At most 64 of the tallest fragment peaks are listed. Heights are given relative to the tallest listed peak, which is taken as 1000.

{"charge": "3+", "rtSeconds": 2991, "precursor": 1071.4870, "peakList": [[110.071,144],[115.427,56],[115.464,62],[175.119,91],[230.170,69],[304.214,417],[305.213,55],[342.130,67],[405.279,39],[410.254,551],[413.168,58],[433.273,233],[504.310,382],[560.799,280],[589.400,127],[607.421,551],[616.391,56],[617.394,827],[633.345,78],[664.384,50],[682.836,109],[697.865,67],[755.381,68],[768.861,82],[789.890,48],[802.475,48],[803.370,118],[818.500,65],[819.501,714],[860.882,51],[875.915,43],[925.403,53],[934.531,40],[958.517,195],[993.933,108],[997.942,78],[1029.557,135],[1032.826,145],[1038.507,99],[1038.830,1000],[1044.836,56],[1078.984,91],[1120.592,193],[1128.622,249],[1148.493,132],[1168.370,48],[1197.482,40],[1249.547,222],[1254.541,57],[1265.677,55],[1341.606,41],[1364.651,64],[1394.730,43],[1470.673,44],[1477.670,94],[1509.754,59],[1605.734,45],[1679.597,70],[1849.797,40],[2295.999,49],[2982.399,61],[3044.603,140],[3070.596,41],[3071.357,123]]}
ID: [+304.2071]-QAIPEDAVHEDS[+79.9663]GDEDGEDPDK[+304.2071]R (confident, 99%)
Modifications: a TMTpro tag on the N-terminus, phosphorylation on S12 and a TMTpro tag on K22
Chemical formula: C117[13C]14H205N32[15N]4O55P
From protein: Histone deacetylase 2 (Hdac2, P70288)
Precursor neutral mass: 3211.439 Da
Peak annotations:
  110.071 immonium H
  175.119 y1
  304.214 y2 2+
  305.213 intact tag
  342.130 PED internal
  405.279 a1
  410.254 y4 2+
  413.168 PEDA internal
  433.273 b1
  504.310 b2
  560.799 y7 2+
  589.400 a3
  607.421 y2
  617.394 b3
  633.345 b9 2+
  682.836 y9 2+
  697.865 b10 2+
  755.381 b11 2+
  768.861 y11 2+
  789.890 b12-H3PO4 2+
  802.475 y4-NH3
  803.370 y12-H3PO4 2+
  819.501 y4
  860.882 y13-H3PO4 2+
  875.915 b14-H3PO4 2+
  925.403 y14-H3PO4 2+
  934.531 y5
  958.517 b6
  993.933 y15-H3PO4 2+
  997.942 b16-H3PO4 2+
  1029.557 b7
  1038.830 precursor-H3PO4 3+
  1078.984 y17-H3PO4 2+
  1120.592 y7
  1128.622 b8
  1148.493 b19-H3PO4 2+
  1197.482 b19 2+
  1249.547 y20-H3PO4 2+
  1254.541 b21-H3PO4 2+
  1265.677 b9
  1341.606 y22-H3PO4 2+
  1364.651 y9
  1394.730 b10
  1470.673 b22-H3PO4 2+
  1509.754 b11
  1605.734 y12-H3PO4
  1849.797 y14-H3PO4
  2295.999 b19-H3PO4

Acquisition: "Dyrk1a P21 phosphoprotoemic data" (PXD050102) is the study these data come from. Material from Mus musculus was analysed. Sample conditions: material: whole brain; time: postnatal day 21; extract: phosphopeptide immunoaffinity enrichment. Proteins were proteolysed with trypsin. Note that the data were acquired on Orbitrap Fusion with HCD fragmentation.